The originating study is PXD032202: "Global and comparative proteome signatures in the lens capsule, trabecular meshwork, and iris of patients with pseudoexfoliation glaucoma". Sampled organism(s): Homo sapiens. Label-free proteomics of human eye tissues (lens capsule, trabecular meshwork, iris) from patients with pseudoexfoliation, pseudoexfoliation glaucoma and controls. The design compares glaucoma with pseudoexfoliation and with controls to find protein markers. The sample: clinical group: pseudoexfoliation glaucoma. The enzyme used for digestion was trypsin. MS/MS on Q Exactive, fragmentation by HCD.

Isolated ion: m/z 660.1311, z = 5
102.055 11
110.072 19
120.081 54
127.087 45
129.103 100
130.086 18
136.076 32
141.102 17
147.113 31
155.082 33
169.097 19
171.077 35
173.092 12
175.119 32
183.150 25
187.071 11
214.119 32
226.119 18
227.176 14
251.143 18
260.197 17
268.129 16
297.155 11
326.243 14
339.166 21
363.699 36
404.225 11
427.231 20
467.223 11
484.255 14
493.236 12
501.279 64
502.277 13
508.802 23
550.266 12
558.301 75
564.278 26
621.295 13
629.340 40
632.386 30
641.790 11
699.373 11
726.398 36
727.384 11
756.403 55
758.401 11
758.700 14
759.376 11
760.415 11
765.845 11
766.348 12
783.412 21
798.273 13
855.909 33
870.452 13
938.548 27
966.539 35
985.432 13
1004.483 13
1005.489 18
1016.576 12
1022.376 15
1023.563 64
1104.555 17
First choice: DGVRGLTGPIGPP[Oxidation]GPAGAP[Oxidation]GDKGESGPSGPAGPTGAR 30%
Neutral mass: 3295.619 Da
Annotation: y1+ = 175.119; y4+ = 404.225; y5+ = 501.279; y5++ = 251.143; y6+ = 558.301; y7+ = 629.340; y8+ = 726.398; y8++ = 363.699; y9+ = 783.412; y10+ = 870.452; y11++ = 484.255; y19++ = 855.909; y26+++ = 758.700; b7+ = 699.373; b8+ = 756.403; b9++ = 427.231; b10+ = 966.539; b11+ = 1023.563; b17++ = 758.401; a10+ = 938.548; int(GPA) = 226.119; int(GPP[Oxidation]) = 268.129; int(PAGA) = 297.155; int(P[Oxidation]GPA) = 339.166; int(P[Oxidation]GPAGA) = 467.223; immonium E = 102.055